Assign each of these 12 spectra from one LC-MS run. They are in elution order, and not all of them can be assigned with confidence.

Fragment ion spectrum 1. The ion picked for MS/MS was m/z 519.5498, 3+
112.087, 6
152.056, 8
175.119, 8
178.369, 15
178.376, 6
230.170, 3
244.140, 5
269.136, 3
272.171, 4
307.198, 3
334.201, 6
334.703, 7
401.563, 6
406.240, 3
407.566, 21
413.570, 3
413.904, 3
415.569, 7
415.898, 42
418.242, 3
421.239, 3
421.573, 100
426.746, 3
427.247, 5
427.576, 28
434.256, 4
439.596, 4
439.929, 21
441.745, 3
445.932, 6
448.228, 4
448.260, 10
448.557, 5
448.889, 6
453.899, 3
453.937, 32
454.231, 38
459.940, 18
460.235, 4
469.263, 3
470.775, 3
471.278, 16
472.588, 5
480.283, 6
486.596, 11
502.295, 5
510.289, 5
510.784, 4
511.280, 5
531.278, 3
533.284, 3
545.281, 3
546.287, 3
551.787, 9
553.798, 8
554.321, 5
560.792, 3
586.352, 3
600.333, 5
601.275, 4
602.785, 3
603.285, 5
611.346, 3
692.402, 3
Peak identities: nothing assigned
Shortlist: no reliable match

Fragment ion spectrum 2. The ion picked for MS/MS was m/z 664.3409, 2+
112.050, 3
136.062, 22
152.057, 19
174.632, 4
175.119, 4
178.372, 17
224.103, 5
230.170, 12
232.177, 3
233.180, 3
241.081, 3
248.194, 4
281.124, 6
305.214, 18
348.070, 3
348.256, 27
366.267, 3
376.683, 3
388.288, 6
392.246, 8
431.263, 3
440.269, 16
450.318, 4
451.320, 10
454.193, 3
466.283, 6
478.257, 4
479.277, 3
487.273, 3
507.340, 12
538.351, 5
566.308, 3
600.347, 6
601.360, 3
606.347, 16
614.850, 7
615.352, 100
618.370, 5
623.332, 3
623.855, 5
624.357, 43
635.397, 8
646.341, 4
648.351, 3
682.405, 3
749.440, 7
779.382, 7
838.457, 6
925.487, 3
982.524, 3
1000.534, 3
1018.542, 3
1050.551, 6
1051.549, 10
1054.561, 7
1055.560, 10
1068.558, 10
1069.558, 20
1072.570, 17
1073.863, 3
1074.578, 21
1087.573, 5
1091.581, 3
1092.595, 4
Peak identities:
y1 451.320
y2 538.351
b1 392.246
b2 479.277
b3 566.308
b4 623.332
y6-H3PO4 838.457
b6-H3PO4 779.382
prec-H3PO4++ 615.352
cleaved tag 305.214
Shortlist:
  (+304.21)-SSSGS(+79.97)SK(+304.21), low, 60%
  (+304.21)-SSS(+79.97)GSSK(+304.21), very low, 20%
  anything else, very low, 20%
The peaks do not settle the modification site.

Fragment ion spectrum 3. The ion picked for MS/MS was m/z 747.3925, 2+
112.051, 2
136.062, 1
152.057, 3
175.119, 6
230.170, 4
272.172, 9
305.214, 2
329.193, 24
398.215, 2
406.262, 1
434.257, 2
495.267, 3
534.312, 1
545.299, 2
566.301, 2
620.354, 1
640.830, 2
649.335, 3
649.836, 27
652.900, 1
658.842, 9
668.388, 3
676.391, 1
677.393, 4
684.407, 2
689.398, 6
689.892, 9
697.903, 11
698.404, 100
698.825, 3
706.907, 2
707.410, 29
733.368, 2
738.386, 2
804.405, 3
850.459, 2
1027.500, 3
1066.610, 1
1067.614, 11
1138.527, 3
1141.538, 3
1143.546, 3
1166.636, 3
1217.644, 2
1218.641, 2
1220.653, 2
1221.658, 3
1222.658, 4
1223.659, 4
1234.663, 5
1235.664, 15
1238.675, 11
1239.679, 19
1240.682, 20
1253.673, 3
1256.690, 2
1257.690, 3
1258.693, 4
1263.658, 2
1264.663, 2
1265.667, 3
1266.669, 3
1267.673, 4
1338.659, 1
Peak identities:
y1 175.119
y3 329.193
b1 406.262
b2 566.301
y4-H3PO4 398.215
b4-H3PO4 1067.614
b4-H3PO4++ 534.312
prec-H3PO4++ 698.404
prec-H2O++ 738.386
cleaved tag 305.214
Shortlist:
  (+304.21)-TC(+57.02)K(+304.21)S(+79.97)PGR, low, 50%
  anything else, low, 50%

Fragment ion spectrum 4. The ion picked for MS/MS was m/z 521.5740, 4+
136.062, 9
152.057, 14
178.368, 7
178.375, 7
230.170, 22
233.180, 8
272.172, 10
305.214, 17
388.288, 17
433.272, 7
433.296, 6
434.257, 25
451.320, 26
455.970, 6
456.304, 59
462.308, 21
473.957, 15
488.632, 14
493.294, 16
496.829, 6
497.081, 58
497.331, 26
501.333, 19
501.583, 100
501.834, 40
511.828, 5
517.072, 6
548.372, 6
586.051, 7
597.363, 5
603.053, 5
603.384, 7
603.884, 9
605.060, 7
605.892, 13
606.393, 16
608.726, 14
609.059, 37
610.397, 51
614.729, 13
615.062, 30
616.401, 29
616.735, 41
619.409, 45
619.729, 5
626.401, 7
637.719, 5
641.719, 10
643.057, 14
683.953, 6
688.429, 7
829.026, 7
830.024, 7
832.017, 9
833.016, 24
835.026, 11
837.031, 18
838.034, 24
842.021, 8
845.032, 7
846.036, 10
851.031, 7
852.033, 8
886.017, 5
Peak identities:
y1 451.320
y3 619.409
b1 433.272
b2++ 433.296
y4-H3PO4 688.429
b4-H3PO4++ 683.953
prec-H3PO4++++ 497.081
prec-H2O++++ 517.072
cleaved tag 305.214
prec-H3PO4++++ M+1 497.331
Shortlist:
  (+304.21)-QK(+304.21)K(+304.21)S(+79.97)PAK(+304.21), moderate, 70%
  anything else, very low, 30%

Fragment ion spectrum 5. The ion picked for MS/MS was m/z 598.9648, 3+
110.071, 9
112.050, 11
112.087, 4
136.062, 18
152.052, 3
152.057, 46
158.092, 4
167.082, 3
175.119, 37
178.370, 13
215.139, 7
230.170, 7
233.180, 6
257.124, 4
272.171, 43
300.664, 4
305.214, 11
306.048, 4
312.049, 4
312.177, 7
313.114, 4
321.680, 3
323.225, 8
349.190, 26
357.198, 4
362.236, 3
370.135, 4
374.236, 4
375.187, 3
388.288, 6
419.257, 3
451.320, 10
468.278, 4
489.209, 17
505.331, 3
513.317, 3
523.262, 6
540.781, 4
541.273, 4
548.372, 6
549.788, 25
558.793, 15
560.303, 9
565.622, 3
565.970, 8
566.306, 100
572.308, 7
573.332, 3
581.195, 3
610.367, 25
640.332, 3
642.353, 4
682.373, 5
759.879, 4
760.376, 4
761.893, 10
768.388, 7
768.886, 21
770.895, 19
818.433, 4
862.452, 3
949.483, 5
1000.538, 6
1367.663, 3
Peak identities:
y1 175.119
y5++ 300.664
y6++ 349.190
b1 362.236
b2 419.257
b4 573.332
b7 818.433
y1-NH3 158.092
b5-H2O 642.353
b9-H3PO4 1000.538
b14-H3PO4++ 761.893
prec-H3PO4+++ 566.306
int PPRGD 523.262
immonium R-NH3 112.087
cleaved tag 305.214
Shortlist:
  (+304.21)-GGPGSASLS(+79.97)PPRGDR, moderate, 70%
  (+304.21)-GGPGS(+79.97)ASLSPPRGDR, very low, 15%
  anything else, very low, 15%
The peaks do not settle the modification site.

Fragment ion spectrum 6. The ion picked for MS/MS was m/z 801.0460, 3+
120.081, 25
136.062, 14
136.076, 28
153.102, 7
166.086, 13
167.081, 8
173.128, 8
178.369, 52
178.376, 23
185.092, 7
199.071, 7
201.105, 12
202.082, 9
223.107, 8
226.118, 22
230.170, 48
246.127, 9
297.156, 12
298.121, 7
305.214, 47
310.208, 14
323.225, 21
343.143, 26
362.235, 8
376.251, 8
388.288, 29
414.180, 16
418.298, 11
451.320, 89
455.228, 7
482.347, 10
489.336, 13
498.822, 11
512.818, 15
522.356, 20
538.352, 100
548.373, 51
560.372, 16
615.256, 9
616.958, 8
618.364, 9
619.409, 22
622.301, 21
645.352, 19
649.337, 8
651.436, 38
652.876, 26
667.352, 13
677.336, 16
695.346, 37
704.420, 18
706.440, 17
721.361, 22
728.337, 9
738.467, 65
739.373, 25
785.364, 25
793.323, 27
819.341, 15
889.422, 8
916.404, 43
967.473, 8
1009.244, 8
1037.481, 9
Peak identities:
y1 451.320
y2 548.373
y3 619.409
y3++ 310.208
y4 706.440
b3 622.301
b4 785.364
b5 916.404
immonium Y 136.076
cleaved tag 305.214
Shortlist:
  (+304.21)-SDDYMPMS(+79.97)PTSVSAPK(+304.21), low, 50%
  (+304.21)-SDDYMPMSPTS(+79.97)VSAPK(+304.21), very low, 15%
  (+304.21)-SDDYMPMSPT(+79.97)SVSAPK(+304.21), very low, 5%
  anything else, very low, 30%
The peaks do not settle the modification site.

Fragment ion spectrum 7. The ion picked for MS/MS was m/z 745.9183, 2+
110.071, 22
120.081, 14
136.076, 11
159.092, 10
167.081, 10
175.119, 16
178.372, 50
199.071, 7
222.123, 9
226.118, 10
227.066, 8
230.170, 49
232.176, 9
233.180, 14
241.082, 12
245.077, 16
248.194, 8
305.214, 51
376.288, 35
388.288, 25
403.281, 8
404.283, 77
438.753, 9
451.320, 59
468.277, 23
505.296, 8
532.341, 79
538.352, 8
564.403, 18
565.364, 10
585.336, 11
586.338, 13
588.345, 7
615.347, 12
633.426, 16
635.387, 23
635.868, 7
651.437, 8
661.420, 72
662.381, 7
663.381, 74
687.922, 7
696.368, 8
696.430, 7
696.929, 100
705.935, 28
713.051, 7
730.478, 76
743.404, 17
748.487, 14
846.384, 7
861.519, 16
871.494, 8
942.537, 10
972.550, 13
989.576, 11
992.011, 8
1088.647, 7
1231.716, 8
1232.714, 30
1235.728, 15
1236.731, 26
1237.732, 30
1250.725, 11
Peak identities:
y1 451.320
y2 564.403
b1 404.283
b2 532.341
b3 663.381
y3-H3PO4 633.426
y4-H3PO4 730.478
y5-H3PO4 861.519
y6-H3PO4 989.576
b4-NH3 743.404
b6-H3PO4 942.537
a1 376.288
a3 635.387
prec-H3PO4++ 696.929
cleaved tag 305.214
Shortlist:
  (+304.21)-VQMPS(+79.97)LK(+304.21), high, 90%

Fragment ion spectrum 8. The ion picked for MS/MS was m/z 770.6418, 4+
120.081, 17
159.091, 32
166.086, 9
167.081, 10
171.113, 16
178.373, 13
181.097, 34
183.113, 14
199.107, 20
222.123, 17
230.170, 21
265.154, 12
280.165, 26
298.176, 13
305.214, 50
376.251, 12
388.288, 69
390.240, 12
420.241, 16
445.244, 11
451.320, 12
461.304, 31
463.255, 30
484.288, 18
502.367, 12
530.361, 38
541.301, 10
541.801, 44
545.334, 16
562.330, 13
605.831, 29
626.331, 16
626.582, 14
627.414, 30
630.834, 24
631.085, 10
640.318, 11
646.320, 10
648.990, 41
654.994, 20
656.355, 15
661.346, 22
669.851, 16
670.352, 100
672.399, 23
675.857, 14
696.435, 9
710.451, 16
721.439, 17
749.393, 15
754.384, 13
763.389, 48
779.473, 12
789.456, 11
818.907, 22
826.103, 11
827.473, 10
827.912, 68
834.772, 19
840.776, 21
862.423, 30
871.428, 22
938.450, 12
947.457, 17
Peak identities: nothing assigned
Shortlist: no peptide assigned

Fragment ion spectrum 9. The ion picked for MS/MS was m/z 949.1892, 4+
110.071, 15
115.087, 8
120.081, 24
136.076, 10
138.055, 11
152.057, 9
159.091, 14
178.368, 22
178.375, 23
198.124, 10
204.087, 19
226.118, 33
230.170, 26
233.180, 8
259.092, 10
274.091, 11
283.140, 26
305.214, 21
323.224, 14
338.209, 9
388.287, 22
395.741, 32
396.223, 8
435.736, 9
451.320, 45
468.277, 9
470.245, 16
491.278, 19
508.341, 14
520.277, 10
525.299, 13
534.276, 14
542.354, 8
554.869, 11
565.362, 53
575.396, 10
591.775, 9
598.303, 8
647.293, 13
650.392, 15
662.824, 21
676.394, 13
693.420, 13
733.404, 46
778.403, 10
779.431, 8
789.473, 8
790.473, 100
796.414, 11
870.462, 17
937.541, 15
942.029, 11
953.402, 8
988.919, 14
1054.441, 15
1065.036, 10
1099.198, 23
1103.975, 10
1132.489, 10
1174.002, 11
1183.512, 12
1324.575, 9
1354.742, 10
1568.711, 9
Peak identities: nothing assigned
Shortlist: no reliable match

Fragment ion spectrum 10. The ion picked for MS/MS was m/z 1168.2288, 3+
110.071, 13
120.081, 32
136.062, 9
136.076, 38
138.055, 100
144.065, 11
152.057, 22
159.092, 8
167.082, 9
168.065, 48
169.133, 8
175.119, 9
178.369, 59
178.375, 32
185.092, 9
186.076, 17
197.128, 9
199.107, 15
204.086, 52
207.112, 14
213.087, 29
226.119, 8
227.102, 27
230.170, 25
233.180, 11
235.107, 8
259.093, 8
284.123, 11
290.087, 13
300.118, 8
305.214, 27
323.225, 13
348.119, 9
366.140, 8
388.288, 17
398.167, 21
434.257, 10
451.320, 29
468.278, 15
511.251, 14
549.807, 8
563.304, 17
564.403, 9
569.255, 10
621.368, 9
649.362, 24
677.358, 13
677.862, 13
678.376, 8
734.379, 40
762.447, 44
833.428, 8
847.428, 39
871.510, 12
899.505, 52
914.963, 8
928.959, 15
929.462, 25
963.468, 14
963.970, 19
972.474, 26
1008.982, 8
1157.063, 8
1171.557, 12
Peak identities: nothing assigned
Shortlist: none found

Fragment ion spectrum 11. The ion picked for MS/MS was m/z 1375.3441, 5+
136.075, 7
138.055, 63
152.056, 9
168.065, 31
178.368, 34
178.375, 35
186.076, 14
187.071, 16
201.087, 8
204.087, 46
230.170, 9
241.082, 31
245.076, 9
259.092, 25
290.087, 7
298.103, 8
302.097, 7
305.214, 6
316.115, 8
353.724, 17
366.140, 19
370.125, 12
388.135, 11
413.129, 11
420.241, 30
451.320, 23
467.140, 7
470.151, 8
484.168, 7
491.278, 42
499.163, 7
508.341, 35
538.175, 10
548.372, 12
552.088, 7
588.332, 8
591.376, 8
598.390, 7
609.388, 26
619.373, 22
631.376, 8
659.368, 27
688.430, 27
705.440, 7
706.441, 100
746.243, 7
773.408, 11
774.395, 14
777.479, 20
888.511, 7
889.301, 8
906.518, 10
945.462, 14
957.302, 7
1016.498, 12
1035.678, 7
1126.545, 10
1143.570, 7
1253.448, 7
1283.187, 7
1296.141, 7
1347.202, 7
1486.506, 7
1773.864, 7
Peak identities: nothing assigned
Shortlist: not identified

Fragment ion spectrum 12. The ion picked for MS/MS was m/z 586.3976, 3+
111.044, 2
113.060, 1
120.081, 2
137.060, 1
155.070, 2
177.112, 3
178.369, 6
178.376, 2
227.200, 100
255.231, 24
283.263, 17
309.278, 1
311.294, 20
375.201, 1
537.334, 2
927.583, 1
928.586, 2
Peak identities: nothing assigned
Shortlist: no confident match

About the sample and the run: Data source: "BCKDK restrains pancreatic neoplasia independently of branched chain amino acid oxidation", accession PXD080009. The biological material was derived from Mus musculus. The sample: material: pancreas tissue; extract: phosphopeptide enrichment (Fe-NTA). The digest was prepared with trypsin. Acquisition details: instrument Orbitrap Fusion Lumos, fragmentation HCD.